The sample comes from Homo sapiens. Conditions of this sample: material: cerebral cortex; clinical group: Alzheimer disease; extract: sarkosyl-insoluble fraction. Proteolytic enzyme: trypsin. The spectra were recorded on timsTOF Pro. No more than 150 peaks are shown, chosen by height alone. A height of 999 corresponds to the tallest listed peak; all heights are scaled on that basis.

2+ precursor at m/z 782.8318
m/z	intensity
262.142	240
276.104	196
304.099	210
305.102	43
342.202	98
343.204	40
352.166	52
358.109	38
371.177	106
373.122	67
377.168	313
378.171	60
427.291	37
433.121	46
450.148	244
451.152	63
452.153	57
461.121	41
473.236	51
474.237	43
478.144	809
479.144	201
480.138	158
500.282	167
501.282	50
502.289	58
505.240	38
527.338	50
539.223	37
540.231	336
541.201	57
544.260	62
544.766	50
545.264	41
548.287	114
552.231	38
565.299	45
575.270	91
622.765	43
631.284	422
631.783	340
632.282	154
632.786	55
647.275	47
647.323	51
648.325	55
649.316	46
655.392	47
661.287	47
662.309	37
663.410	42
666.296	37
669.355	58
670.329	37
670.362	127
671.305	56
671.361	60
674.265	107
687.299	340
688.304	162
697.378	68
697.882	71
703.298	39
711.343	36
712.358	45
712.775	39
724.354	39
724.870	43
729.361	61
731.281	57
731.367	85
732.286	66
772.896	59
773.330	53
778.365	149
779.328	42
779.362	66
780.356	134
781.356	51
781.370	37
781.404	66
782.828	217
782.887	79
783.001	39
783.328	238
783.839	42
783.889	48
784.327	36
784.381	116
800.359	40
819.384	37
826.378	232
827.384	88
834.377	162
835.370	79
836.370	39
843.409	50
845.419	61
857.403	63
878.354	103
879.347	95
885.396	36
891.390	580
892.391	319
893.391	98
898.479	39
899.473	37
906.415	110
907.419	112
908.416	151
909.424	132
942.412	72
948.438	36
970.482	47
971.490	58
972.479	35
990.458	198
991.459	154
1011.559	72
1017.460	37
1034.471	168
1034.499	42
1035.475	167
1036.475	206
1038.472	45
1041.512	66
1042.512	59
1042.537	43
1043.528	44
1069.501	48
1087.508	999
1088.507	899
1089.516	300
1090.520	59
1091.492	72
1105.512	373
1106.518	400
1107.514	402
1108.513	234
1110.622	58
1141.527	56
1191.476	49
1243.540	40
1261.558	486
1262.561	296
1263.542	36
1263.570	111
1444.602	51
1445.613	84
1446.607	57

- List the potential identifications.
  C[Propionamide]EC[Propionamide]PVGFFYN[Deamidated]DK (99%)

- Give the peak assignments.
  y2 = 262.142; y3 = 377.168; y4 = 540.231; y5 = 687.299; y6 = 834.377; y7 = 891.390; y8 = 990.458; y9 = 1087.508; y9(2+) = 544.260; y10 = 1261.558; y10(2+) = 631.284; b2 = 304.099; b3 = 478.144; b5 = 674.265; b6 = 731.281; b7 = 878.354; y9-H2O = 1069.501; y10-H2O = 1243.540; y10-NH3(2+) = 622.765; a2 = 276.104; a3 = 450.148; parent(2+) = 782.828; GFF internal = 352.166; C[Propionamide]PV internal = 371.177; PVGFF internal = 548.287; b2 M+1 = 305.102; y3 M+1 = 378.171; a3 M+1 = 451.152; b3 M+1 = 479.144; y9(2+) M+1 = 544.766; y9(2+) M+2 = 545.264; y10(2+) M+1 = 631.783; y10(2+) M+2 = 632.282; y10(2+) M+3 = 632.786; y5 M+1 = 688.304; parent(2+) M+1 = 783.328; y7 M+1 = 892.391; y7 M+2 = 893.391; y8 M+1 = 991.459; y9 M+1 = 1088.507; y9 M+2 = 1089.516; y9 M+3 = 1090.520; y10 M+1 = 1262.561; y10 M+2 = 1263.570

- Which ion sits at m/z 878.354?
  The peak at m/z 878.354 belongs to b7, i.e. the first 7 residues (CECPVGF), charge 1+.

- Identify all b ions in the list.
  b2, b3, b5, b6 and b7.

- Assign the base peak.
  Ion y9 is the peak at m/z 1087.508: the last 9 residues (PVGFFYNDK), charge 1+.